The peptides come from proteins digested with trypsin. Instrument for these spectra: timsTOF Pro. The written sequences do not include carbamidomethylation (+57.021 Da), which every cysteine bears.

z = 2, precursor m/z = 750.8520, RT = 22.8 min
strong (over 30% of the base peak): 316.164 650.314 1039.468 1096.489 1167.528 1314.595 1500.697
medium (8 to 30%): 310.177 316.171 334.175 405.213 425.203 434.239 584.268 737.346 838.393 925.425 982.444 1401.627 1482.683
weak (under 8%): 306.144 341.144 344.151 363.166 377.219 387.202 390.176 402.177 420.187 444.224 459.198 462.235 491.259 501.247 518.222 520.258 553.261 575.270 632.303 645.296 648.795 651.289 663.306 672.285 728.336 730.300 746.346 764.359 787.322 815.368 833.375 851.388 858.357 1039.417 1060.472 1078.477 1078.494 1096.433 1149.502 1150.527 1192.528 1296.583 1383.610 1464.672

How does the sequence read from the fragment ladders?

The precursor is at m/z 750.8520, its charge is 2+, and its neutral mass is 1499.689 Da.

The y ions, taken from the C-terminus, build up from water plus a proton (19.018):
y2 310.177: +291.159 = a gap consistent with K + Y
y3 425.203: +115.026 = D
y4 553.261: +128.058 = Q
y5 650.314: +97.053 = P
y6 737.346: +87.032 = S
y7 838.393: +101.047 = T
y8 925.425: +87.032 = S
y9 982.444: +57.019 = G
y10 1039.468: +57.024 = G
y11 1096.489: +57.021 = G
y12 1167.528: +71.039 = A
y13 1314.595: +147.067 = F
y14 1401.627: +87.032 = S
Gap between the last y ion and the whole peptide (MH+): 99.07 = V

b series, read from the N-terminus, starting from a proton (1.007):
b? 334.175: +333.168 = a gap consistent with F + W
b? 405.213: +71.038 = A
b? 462.235: +57.022 = G
b? 663.306: +201.071 = a gap consistent with N + S
b? 764.359: +101.053 = T
b? 851.388: +87.029 = S

Partial sequence: VSFAGGGSTSPQD[291.159 Da].

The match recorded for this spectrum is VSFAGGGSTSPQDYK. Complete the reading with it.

291.159 Da is YK, whose residues add up to 291.158.
Whole peptide: calculated 1499.689 Da, measured 1499.689.

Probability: 99%
Assignments:
ion	m/z
y_11	1096.489
prec	1500.697
y_5	650.314
y_13	1314.595
y_12	1167.528
y_10	1039.468
b_3-H2O	316.164
y_6	737.346
b_4	405.213
y_8	925.425
y_14	1401.627
b_3	334.175
y_9	982.444
y_7	838.393
y_3	425.203
y_12++	584.268
y_2	310.177
a_5	434.239
b_10-H2O	833.375
y_13-H2O	1296.583
b_5	462.235
a_4	377.219
y_11-H2O	1078.477
y_13-H2O++	648.795
b_6-H2O	501.247
SFA internal	306.144
b_8	663.306
SFAG internal	363.166
y_14-H2O	1383.610
y_5-H2O	632.303
b_10	851.388
b_8-H2O	645.296
b_9-H2O	746.346
b_9	764.359
b_4-H2O	387.202
PQD internal	341.144
y_4	553.261
b_5-H2O	444.224